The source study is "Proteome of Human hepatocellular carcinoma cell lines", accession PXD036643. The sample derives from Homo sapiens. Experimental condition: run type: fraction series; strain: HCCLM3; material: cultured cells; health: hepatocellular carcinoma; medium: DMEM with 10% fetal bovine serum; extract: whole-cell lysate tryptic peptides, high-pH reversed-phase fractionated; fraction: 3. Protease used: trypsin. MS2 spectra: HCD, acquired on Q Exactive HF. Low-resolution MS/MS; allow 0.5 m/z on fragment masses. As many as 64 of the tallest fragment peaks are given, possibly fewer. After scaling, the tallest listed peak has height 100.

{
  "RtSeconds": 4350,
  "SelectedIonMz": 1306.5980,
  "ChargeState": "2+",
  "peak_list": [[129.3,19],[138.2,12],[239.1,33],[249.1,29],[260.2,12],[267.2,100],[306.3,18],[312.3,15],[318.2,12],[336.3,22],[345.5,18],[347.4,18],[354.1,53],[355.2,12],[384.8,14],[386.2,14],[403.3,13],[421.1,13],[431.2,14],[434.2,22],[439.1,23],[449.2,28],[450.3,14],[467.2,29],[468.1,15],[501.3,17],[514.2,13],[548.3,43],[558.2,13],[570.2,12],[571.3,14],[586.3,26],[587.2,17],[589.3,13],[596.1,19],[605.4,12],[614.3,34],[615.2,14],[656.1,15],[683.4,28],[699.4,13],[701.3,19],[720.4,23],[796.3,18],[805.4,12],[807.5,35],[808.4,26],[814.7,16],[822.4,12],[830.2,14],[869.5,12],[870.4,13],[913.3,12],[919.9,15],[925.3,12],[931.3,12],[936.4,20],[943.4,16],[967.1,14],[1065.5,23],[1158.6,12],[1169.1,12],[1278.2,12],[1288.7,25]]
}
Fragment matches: 239.1 is a2, 249.1 is b2-H2O, 260.2 is y2, 267.2 is b2, 336.3 is b3-H2O, 347.4 is y3, 354.1 is b3, 355.2 is b3 M+1, 434.2 is y4, 439.1 is a4, 449.2 is b4-H2O, 467.2 is b4, 548.3 is y5, 586.3 is a5, 614.3 is b5, 615.2 is b5 M+1, 683.4 is b6-H2O, 701.3 is b6, 720.4 is y7, 796.3 is b7-H2O, 807.5 is y8, 925.3 is b8-H2O, 936.4 is y9, 943.4 is b8, 1065.5 is y10, 1158.6 is b10, 1288.7 is b11-NH3
Top hit: HESLFSLETNFLEEESGDNSSLK - 99%
Modified residues: none
Molecular formula: C112H170N28O44
Calculated monoisotopic mass: 2611.1926 Da
Error: -4.3 ppm
Bonds covered: 15 of 22
Organism: Homo sapiens
Measured neutral mass: 2611.181 Da